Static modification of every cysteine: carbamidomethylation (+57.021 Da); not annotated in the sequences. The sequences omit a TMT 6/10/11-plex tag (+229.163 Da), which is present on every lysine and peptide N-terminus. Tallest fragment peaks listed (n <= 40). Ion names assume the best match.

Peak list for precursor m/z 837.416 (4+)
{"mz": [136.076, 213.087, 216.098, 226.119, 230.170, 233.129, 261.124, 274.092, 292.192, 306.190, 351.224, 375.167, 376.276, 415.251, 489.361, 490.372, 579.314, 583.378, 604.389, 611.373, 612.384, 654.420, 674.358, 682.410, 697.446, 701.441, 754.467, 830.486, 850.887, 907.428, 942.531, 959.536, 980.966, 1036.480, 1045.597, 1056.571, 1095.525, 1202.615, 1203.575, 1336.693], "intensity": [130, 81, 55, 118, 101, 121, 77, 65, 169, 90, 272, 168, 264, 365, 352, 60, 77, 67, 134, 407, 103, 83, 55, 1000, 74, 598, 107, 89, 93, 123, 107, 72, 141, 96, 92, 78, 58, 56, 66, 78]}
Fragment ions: imm Y at 136.076; PD internal at 213.087; NT internal at 216.098; QP internal at 226.119; tag ion at 230.170; PY-CO internal at 233.129; PY internal at 261.124; y4++ at 351.224; PYN internal at 375.167; y1 at 376.276; b2 at 415.251; y2 at 489.361; a4 at 583.378; y3 at 604.389; b4 at 611.373; a5 at 654.420; b5 at 682.410; y4 at 701.441; y5 at 830.486; y12++ at 850.887; y13++ at 907.428; b7 at 942.531; y6 at 959.536; y14++ at 980.966; y15-NH3++ at 1036.480; b8 at 1056.571; y16++ at 1095.525; y8 at 1202.615
Peptide call: GQPVAPYNTTQFLMDDHDQEEPDLK [confident, 99%]
Modified residues: only the fixed ones
Explained intensity: 84%
Bond coverage: 16 of 24
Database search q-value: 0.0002
Taxon: Rattus norvegicus
Neutral mass: 3345.635 Da
Order taken from the database: G1-Q2, P3-V4, P6-Y7, T10-Q11, M14-H17, D18-Q19

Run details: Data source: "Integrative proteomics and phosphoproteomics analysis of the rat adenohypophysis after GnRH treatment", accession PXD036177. The sample was taken from Rattus norvegicus. Sample conditions: material: adenohypophysis; multiplexed conditions: negative control and GnRH (gonadorelin) treated. Proteolysis: trypsin. Data were collected with HCD fragmentation on Q Exactive HF.